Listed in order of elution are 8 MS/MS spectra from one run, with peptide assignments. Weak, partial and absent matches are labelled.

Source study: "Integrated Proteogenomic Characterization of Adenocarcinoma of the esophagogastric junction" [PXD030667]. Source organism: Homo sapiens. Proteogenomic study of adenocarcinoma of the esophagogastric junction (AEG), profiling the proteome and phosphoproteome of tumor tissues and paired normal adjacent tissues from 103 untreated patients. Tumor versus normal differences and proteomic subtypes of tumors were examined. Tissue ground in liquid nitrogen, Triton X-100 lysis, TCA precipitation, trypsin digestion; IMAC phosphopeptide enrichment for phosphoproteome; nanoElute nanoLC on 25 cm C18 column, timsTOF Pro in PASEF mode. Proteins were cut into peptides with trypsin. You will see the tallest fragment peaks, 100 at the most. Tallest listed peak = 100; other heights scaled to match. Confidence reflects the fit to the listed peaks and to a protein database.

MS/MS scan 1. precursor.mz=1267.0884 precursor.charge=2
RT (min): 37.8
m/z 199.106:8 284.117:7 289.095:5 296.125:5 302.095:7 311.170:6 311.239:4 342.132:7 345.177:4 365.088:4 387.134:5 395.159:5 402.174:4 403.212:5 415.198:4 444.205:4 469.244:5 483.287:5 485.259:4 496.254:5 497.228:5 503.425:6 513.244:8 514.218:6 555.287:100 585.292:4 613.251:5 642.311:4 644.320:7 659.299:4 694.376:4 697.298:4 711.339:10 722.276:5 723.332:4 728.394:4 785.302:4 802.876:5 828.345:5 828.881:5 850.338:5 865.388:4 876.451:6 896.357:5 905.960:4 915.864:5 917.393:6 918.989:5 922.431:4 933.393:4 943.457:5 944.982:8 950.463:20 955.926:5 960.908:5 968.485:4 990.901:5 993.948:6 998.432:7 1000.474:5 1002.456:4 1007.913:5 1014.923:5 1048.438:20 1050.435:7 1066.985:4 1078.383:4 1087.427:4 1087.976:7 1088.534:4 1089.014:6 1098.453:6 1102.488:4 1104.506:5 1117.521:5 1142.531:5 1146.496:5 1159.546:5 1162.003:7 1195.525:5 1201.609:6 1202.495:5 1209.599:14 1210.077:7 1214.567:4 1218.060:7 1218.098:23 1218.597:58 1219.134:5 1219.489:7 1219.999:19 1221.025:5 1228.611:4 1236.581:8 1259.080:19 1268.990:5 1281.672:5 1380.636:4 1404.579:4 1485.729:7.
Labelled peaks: {"555.287": "y5", "1218.597": "precursor-H3PO4²⁺ isotope", "1218.098": "precursor-H3PO4²⁺", "950.463": "y10-H3PO4", "1048.438": "y10", "711.339": "y7-H3PO4", "513.244": "b4-NH3", "1485.729": "b14", "993.948": "y20-NH3²⁺", "1000.474": "b9", "722.276": "y6", "1146.496": "y22²⁺", "943.457": "b8", "1202.495": "y12-H2O", "933.393": "y9-H2O", "1002.456": "y20²⁺"}
Peptide: KLC[Carbamidomethyl]QPQSTGSLLGDPAASS[Phospho]PPGER
Probability correct: 70%
Runners-up: KLC[Carbamidomethyl]QPQSTGSLLGDPAAS[Phospho]SPPGER, probability 20%
Neutral mass: 2532.162 Da

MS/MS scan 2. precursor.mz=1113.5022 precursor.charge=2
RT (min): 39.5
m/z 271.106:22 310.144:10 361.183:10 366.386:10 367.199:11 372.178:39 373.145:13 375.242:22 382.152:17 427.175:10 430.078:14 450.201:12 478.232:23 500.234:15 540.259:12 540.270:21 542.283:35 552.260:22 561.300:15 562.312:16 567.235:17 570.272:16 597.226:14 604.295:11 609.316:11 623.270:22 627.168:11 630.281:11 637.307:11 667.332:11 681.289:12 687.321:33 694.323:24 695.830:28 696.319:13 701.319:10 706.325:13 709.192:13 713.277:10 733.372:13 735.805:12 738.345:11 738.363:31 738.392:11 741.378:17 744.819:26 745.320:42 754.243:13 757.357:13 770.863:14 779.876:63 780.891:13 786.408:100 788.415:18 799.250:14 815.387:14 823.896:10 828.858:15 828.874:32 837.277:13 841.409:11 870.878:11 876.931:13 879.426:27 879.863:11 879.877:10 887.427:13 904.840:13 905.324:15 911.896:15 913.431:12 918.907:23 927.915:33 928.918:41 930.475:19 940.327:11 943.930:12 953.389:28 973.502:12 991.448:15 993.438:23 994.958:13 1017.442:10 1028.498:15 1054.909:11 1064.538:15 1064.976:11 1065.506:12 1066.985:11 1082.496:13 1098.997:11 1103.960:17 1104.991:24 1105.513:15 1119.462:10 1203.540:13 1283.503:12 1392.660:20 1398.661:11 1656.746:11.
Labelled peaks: {"786.408": "y7", "779.876": "y15-H3PO4²⁺", "745.320": "y13²⁺ isotope", "372.178": "b3", "542.283": "a5", "927.915": "y17²⁺", "828.874": "y15²⁺", "738.363": "b7", "695.830": "y13-H3PO4²⁺", "744.819": "y13²⁺", "1104.991": "precursor-NH3²⁺", "918.907": "y17-H2O²⁺", "375.242": "y3", "552.260": "b5-H2O", "570.272": "b5", "561.300": "y5", "1105.513": "y10-H3PO4", "735.805": "y13-H2O²⁺", "667.332": "b6", "870.878": "y16-NH3²⁺", "367.199": "PTPA internal", "1656.746": "y15"}
Peptide: LEEPTPAPSTSYS[Phospho]PQADSLR
Probability correct: 75%
Runners-up: LEEPTPAPSTS[Phospho]YSPQADSLR, probability 10%
Neutral mass: 2224.990 Da

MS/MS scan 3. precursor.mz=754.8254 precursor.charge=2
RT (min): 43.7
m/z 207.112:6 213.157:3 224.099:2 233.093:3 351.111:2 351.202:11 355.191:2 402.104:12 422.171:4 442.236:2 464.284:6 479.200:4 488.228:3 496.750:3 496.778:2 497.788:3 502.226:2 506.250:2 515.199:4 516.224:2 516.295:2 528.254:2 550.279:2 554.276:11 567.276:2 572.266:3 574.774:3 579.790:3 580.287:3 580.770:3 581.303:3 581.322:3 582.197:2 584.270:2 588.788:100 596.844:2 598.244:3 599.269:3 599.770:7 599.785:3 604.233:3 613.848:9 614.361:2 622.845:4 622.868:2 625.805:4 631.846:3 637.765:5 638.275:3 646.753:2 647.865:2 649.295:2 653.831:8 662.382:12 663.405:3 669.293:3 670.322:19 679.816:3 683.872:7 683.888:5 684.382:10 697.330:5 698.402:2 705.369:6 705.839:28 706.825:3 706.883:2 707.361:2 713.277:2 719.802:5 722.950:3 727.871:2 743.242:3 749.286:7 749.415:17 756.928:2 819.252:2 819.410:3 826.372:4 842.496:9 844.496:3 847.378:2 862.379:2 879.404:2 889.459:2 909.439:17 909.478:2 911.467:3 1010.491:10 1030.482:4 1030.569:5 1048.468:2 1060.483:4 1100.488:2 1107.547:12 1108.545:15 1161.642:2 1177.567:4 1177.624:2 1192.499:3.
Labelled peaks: {"588.788": "y11-H3PO4²⁺", "705.839": "precursor-H3PO4²⁺", "670.322": "y12-H3PO4²⁺", "909.439": "y8", "749.415": "y7", "1108.545": "y10 isotope", "662.382": "y6", "402.104": "b3", "1107.547": "y10", "554.276": "y10²⁺", "351.202": "y3", "1010.491": "y9", "749.286": "b7-H3PO4", "464.284": "y4", "207.112": "a2", "582.197": "b5-H2O", "502.226": "b5-H3PO4"}
Peptide: AYS[Phospho]PTC[Carbamidomethyl]SPTLGFK
Probability correct: 99%
Modifications: phosphorylation on S3 and carbamidomethylation on C6
Molecular formula: C64H98N15O23PS
Neutral mass: 1507.636 Da

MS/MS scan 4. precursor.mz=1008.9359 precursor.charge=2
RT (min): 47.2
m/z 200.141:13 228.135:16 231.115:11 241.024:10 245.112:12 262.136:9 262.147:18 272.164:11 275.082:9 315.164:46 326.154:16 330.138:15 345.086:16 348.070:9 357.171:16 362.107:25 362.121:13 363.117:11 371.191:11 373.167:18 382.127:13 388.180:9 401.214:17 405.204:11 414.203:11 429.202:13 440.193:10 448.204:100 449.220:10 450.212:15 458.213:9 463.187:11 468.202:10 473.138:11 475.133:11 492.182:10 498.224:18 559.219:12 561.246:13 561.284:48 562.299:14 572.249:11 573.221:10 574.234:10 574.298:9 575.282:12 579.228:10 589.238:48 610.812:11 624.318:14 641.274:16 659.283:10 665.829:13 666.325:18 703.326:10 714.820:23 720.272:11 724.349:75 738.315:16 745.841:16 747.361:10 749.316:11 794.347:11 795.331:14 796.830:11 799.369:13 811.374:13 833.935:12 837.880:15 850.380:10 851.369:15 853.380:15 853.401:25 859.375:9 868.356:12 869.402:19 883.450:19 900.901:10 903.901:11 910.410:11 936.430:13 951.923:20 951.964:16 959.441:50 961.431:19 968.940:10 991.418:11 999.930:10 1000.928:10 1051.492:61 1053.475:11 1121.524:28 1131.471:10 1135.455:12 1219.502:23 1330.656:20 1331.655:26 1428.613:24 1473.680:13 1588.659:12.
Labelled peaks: {"448.204": "y4", "724.349": "y6", "1051.492": "y9", "589.238": "b5", "561.284": "y5", "315.164": "b3", "1331.655": "y12-H3PO4 isotope", "853.401": "y7", "1428.613": "y12", "714.820": "y12²⁺", "1330.656": "y12-H3PO4", "373.167": "y3-H2O", "666.325": "y12-H3PO4²⁺ isotope", "401.214": "a4", "228.135": "b2", "745.841": "y13-H3PO4²⁺", "330.138": "QSN internal", "799.369": "b7", "561.246": "a5", "429.202": "b4", "200.141": "a2", "936.430": "y8-H2O", "665.829": "y12-H3PO4²⁺", "245.112": "y2-NH3", "1588.659": "y13", "910.410": "y16-H3PO4²⁺", "999.930": "precursor-H2O²⁺", "262.136": "y2"}
Peptide: VQSNC[Carbamidomethyl]PLS[Phospho]PTEYLGEDK
Probability correct: 99%
Modifications: carbamidomethylation on C5 and phosphorylation on S8
Molecular formula: C82H130N21O34PS
Neutral mass: 2015.857 Da

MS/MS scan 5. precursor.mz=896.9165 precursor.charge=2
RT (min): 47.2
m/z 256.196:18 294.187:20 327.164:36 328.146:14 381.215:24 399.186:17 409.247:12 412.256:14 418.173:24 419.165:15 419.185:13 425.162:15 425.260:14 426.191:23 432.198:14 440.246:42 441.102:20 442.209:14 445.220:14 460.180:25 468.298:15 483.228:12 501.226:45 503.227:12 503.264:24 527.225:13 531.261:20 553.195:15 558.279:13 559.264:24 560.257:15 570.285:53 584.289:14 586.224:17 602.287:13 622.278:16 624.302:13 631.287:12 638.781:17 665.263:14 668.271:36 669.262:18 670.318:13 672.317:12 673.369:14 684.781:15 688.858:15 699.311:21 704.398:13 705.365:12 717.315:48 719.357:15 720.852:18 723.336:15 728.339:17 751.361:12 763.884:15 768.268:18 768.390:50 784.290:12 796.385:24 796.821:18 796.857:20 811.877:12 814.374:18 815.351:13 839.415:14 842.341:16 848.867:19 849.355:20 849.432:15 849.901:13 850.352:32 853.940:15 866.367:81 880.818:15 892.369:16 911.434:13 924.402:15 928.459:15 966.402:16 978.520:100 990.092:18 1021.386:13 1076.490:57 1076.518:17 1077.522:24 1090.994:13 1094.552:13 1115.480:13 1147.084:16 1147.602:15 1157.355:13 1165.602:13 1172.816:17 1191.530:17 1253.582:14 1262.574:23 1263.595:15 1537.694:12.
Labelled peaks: {"978.520": "y9-H3PO4", "866.367": "y7", "1076.490": "y9", "570.285": "y5-H3PO4", "768.390": "y7-H3PO4", "717.315": "b7", "668.271": "y5", "418.173": "b4", "503.264": "a5", "1262.574": "y11", "699.311": "b7-H2O", "531.261": "b5", "849.355": "y7-NH3", "814.374": "b8", "1191.530": "y10", "719.357": "y13-H3PO4²⁺", "553.195": "y4-H2O", "584.289": "b6-H2O", "602.287": "b6", "409.247": "PLPT internal"}
Peptide: SAVC[Carbamidomethyl]IADPLPTPS[Phospho]QEK
Probability correct: 95%
Modifications: carbamidomethylation on C4 and phosphorylation on S13
Molecular formula: C73H122N19O29PS
Neutral mass: 1791.818 Da

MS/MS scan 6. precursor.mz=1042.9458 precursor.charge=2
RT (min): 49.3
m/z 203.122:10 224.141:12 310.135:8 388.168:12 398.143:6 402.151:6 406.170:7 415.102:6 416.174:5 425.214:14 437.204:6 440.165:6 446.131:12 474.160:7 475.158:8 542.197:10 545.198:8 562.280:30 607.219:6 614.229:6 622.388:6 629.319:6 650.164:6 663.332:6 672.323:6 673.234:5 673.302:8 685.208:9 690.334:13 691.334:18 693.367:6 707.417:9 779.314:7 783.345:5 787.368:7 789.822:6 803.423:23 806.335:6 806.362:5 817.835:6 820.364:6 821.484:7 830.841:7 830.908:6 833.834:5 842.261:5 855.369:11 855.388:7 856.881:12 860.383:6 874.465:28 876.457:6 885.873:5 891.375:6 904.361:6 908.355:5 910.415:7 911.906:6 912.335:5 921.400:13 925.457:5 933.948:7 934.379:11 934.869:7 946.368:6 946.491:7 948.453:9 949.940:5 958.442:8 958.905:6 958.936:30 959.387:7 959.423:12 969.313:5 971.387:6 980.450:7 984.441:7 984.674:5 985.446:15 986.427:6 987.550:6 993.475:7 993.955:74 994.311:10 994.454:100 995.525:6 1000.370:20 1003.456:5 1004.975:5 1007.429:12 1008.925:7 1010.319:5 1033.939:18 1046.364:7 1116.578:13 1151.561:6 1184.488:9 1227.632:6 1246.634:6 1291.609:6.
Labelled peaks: {"994.454": "precursor-H3PO4²⁺ isotope", "993.955": "precursor-H3PO4²⁺", "562.280": "y4", "874.465": "y7", "803.423": "y6", "1000.370": "b9-H3PO4", "1033.939": "precursor-H2O²⁺", "425.214": "y3", "690.334": "y5", "1116.578": "y9", "1007.429": "y16²⁺", "1184.488": "b11-H3PO4", "958.442": "y16-H3PO4²⁺", "545.198": "b5", "673.302": "y5-NH3", "855.388": "b15-H3PO4²⁺", "830.841": "b14²⁺", "987.550": "y8", "1227.632": "y10-H2O", "904.361": "b15²⁺", "958.905": "y15²⁺", "614.229": "b6-H3PO4", "398.143": "b4-H2O", "416.174": "HFM internal", "969.313": "b8"}
Peptide: APC[Carbamidomethyl]SES[Phospho]QEELALQHFMK
Probability correct: 85%
Runners-up: APC[Carbamidomethyl]S[Phospho]ESQEELALQHFMK, probability 15%
Modifications: carbamidomethylation on C3 and phosphorylation on S6
Molecular formula: C85H134N23O32PS2
Neutral mass: 2083.877 Da

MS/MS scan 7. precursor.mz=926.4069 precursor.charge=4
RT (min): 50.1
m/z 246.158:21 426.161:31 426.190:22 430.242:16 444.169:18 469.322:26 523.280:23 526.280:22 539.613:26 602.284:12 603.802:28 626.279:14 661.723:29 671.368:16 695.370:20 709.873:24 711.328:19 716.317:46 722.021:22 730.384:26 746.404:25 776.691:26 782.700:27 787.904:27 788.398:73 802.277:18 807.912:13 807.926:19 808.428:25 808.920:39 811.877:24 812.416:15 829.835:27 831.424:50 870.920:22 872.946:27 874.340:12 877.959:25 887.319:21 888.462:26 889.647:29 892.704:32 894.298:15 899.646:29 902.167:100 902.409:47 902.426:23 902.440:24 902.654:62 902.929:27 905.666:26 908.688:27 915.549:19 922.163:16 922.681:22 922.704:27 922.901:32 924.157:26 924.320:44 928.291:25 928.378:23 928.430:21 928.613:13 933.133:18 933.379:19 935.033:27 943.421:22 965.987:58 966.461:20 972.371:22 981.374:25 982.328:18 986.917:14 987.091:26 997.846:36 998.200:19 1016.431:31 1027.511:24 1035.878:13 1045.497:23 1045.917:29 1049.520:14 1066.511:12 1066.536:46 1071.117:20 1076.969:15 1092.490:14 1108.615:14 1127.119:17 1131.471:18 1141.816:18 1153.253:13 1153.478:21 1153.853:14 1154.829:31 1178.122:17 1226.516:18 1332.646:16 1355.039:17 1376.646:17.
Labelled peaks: {"965.987": "y18²⁺", "808.428": "y15²⁺ isotope", "246.158": "y2", "695.370": "y13²⁺", "807.926": "y15²⁺", "922.163": "precursor-NH3⁴⁺", "1108.615": "y10"}
Peptide: LLS[Phospho]VHDFDFEGDSDDSTQPQGHSLHLSSVPEAR
Probability correct: 50%
Runners-up: LLSVHDFDFEGDS[Phospho]DDSTQPQGHSLHLSSVPEAR, probability 10%
Neutral mass: 3701.598 Da

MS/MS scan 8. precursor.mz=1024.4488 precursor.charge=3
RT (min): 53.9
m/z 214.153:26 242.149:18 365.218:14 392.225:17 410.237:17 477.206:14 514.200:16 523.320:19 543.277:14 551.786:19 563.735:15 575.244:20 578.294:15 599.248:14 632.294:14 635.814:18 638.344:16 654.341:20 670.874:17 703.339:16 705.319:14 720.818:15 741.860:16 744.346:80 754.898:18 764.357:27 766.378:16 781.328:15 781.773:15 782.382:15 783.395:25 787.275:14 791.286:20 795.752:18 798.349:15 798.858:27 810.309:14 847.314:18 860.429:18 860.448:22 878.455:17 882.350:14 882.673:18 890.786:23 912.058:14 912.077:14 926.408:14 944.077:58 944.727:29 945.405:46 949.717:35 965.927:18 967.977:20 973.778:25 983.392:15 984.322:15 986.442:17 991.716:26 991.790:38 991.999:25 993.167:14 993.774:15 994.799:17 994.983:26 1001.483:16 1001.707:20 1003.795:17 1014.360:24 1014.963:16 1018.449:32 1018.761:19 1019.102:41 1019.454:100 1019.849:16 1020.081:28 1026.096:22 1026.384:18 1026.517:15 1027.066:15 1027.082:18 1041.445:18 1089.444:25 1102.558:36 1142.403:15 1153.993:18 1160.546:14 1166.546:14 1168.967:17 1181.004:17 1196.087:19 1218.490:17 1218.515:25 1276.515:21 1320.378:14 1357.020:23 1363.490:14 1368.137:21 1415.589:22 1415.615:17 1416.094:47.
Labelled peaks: {"744.346": "y6", "1019.102": "precursor-NH3³⁺ isotope", "991.790": "precursor-H3PO4³⁺", "1018.449": "precursor-H2O³⁺", "798.858": "y14²⁺ isotope", "214.153": "a2", "1018.761": "precursor-NH3³⁺", "523.320": "b5", "242.149": "b2", "392.225": "b4-H2O", "1415.615": "y26²⁺", "878.455": "b9-NH3", "410.237": "b4", "638.344": "b6", "798.349": "y14²⁺", "1026.517": "b10", "926.408": "y8-H2O"}
Peptide: QLPALDGSLMGPES[Phospho]PPAQEEEAPVS[Phospho]PHK
Probability correct: 85%
Modifications: phosphorylation on S14 and phosphorylation on S25
Molecular formula: C126H201N33O50P2S
Neutral mass: 3070.325 Da